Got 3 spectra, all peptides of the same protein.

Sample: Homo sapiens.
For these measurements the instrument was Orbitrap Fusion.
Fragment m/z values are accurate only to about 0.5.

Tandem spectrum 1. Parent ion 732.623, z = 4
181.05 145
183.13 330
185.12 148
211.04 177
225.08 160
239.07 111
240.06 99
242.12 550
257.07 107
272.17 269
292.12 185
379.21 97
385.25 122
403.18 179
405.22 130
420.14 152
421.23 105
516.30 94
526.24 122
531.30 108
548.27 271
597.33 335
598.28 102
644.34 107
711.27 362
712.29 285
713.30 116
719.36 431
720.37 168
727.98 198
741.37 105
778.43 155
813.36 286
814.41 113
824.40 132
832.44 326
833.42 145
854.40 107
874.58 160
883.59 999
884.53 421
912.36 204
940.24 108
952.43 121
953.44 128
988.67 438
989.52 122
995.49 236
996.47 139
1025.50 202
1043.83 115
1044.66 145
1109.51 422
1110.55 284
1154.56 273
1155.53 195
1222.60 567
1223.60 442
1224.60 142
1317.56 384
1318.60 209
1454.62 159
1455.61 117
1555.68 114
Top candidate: YQQQYLQPLPLTHYELVTDAFGHR[Label:13C(6)15N(4)] 99%
Peak identities: 883.59 y15(2+), 988.67 y17(2+), 1109.51 y19(2+), 1317.56 y11, 711.27 b5, 597.33 y5, 813.36 y7, 712.29 y6, 1154.56 y10, 548.27 b4, 912.36 y8, 1025.50 y9, 727.98 y12(2+), 1155.53 y10 13C, 292.12 b2, 403.18 b3-NH3, 874.58 y15-H2O(2+), 1454.62 y12, 778.43 y13(2+), 420.14 b3, 185.12 y1, 824.40 b6, 526.24 y4, 952.43 b7, 1455.61 y12 13C, 713.30 y6 13C, 1555.68 y13, 814.41 y7 13C, 940.24 y16(2+), 598.28 y5 13C, 379.21 y3

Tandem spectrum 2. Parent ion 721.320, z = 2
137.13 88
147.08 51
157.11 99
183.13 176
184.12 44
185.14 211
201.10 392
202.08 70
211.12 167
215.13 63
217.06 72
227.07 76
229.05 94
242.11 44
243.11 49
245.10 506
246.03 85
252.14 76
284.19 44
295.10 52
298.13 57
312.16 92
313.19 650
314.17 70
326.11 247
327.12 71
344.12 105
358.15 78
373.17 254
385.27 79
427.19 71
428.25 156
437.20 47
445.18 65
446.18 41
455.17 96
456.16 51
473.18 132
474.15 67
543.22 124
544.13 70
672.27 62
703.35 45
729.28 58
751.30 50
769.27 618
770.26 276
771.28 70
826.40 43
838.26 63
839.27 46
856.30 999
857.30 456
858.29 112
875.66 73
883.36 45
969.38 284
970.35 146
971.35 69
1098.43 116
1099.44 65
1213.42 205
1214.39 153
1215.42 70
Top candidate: EVDEISPEDDQR[Label:13C(6)15N(4)] 99%
Peak identities: 856.30 y7, 313.19 y2, 769.27 y6, 857.30 y7 13C, 201.10 a2, 969.38 y8, 326.11 b3-H2O, 185.14 y1, 1213.42 y10, 211.12 b2-H2O, 428.25 y3, 1214.39 y10 13C, 970.35 y8 13C, 473.18 b4, 543.22 y4, 1098.43 y9, 344.12 b3, 455.17 b4-H2O, 229.05 b2, 385.27 y6(2+), 1099.44 y9 13C, 445.18 a4, 838.26 y7-H2O, 672.27 y5, 295.10 y2-H2O, 751.30 y6-H2O

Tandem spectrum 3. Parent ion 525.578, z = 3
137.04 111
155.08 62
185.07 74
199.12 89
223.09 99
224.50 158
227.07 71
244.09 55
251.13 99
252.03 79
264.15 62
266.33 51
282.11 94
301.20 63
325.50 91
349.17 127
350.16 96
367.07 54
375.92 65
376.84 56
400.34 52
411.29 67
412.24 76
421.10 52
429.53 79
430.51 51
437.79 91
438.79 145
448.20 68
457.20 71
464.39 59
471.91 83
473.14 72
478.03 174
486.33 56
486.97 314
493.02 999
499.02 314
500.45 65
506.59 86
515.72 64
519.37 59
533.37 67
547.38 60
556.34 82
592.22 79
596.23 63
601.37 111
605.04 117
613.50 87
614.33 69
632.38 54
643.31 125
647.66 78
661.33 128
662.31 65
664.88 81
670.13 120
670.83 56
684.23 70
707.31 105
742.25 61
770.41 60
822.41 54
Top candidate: HLDR[Label:13C(6)15N(4)]S[Phospho]PESDR[Label:13C(6)15N(4)]PR[Label:13C(6)15N(4)] 98%
Peak identities: 493.02 parent-H3PO4(3+), 438.79 y7(2+), 601.37 b5-H3PO4, 223.09 a2, 251.13 b2, 282.11 y2, 506.59 b8(2+), 556.34 y9-H3PO4(2+), 185.07 y1, 448.20 y3, 301.20 b5-H3PO4(2+), 264.15 y2-H2O, 632.38 y5-H2O

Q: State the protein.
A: RNA-binding protein 15 (RBM15, Q96T37).

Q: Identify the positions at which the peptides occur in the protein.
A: EVDEISPEDDQR (360-371), YQQQYLQPLPLTHYELVTDAFGHR (533-556), HLDRSPESDRPR (652-663).

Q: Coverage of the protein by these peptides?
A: 48/977 residues (5%).